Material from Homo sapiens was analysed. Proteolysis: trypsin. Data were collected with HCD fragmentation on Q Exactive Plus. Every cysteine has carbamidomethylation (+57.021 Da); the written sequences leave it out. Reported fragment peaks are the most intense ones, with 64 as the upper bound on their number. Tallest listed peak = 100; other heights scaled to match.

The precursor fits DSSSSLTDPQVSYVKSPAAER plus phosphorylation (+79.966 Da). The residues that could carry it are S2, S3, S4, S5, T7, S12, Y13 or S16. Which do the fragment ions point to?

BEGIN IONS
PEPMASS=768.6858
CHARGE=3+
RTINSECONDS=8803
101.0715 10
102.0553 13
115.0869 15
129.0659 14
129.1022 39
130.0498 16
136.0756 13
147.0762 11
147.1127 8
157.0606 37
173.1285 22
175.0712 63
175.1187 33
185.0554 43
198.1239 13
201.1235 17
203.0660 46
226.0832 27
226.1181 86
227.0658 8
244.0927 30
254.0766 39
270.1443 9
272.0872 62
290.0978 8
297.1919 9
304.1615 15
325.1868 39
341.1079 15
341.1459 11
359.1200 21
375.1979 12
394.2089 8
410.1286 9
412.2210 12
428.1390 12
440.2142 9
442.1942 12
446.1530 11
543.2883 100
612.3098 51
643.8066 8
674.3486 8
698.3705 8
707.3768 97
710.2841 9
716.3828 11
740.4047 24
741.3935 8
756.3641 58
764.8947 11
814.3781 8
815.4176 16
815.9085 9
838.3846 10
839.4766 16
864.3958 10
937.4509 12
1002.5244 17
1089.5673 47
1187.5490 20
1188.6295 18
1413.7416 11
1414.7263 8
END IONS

The ion evidence from y6 at 710.2841, y7 at 838.3846 and y8 at 937.4509 matches a modified S16 and not a modification on Y13. The ion evidence from y6 at 710.2841, y7 at 838.3846 and y8 at 937.4509 matches a modified S16 and not a modification on S12. When tested against y13++ at 756.3641, y8 at 937.4509 and y10 at 1187.5490, the placement at S16 holds and the placement at T7 does not. So it is S16: DSSSSLTDPQVSYVKS[Phospho]PAAER.

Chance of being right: 99%
What each peak is: 543.2883 y5; 707.3768 y13-H3PO4++; 226.1181 int. PQ; 175.0712 a2; 272.0872 b3-H2O; 756.3641 y13++; 612.3098 y6-H3PO4; 1089.5673 y10-H3PO4; 203.0660 b2; 185.0554 b2-H2O; 325.1868 int. PQV; 175.1187 y1; 740.4047 y7-H3PO4; 173.1285 int. SL-CO; 359.1200 b4-H2O; 1187.5490 y10; 1188.6295 y11-H3PO4; 1002.5244 y9-H3PO4; 201.1235 int. SL; 815.4176 y15-H3PO4++; 839.4766 y8-H3PO4; 304.1615 y2; 198.1239 int. PQ-CO; 102.0553 E immonium; 136.0756 Y immonium; 375.1979 y3; 937.4509 y8; 442.1942 int. TDPQ; 412.2210 int. PQVS; 764.8947 y14-H3PO4++; 1413.7416 y13-H3PO4; 341.1459 int. DPQ; 446.1530 b5-H2O; 864.3958 y15++; 101.0715 Q immonium; 838.3846 y7; 440.2142 int. DPQV; 710.2841 y6; 290.0978 b3; 674.3486 int. PQVSYV; 643.8066 y11++